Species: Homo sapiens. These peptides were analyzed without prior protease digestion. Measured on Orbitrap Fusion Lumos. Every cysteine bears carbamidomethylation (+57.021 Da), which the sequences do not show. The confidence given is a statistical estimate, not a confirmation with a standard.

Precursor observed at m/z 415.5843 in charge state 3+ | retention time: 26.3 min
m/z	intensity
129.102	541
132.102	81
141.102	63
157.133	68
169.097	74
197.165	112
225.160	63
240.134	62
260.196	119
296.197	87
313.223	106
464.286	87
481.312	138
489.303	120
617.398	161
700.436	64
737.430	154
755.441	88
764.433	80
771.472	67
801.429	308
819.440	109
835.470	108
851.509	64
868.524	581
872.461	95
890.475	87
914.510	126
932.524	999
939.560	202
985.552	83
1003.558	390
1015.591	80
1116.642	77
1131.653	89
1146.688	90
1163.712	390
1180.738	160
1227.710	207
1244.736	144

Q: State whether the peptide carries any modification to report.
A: Yes: oxidation on M6.

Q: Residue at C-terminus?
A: L/I (leucine or isoleucine).

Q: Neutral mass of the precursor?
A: Multiplying (m/z − 1.00728) by 3 gives a neutral mass of 1243.731 Da.

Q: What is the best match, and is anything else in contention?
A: KLAPAM[Oxidation]KTQKL - 0.99

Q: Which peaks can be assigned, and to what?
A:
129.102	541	unknown
132.102	81	y1
141.102	63	int. AP-CO
157.133	68	unknown
169.097	74	int. AP
197.165	112	unknown
225.160	63	b2-NH3
240.134	62	int. APA
260.196	119	y2
296.197	87	b3-NH3
313.223	106	b3
464.286	87	b5-NH3
481.312	138	b5
489.303	120	y4
617.398	161	y5
700.436	64	y6-CH4SO
737.430	154	unknown
755.441	88	unknown
764.433	80	y6
771.472	67	y7-CH4SO
801.429	308	unknown
819.440	109	unknown
835.470	108	y7
851.509	64	unknown
868.524	581	y8-CH4SO
872.461	95	unknown
890.475	87	unknown
914.510	126	y8-H2O
932.524	999	y8
939.560	202	y9-CH4SO
985.552	83	b9
1003.558	390	y9
1015.591	80	unknown
1116.642	77	y10
1131.653	89	unknown
1146.688	90	unknown
1163.712	390	unknown
1180.738	160	unknown
1227.710	207	unknown
1244.736	144	prec

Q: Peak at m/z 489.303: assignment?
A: The identity of the m/z 489.303 peak is y4: the last 4 residues (TQKL), charge 1+.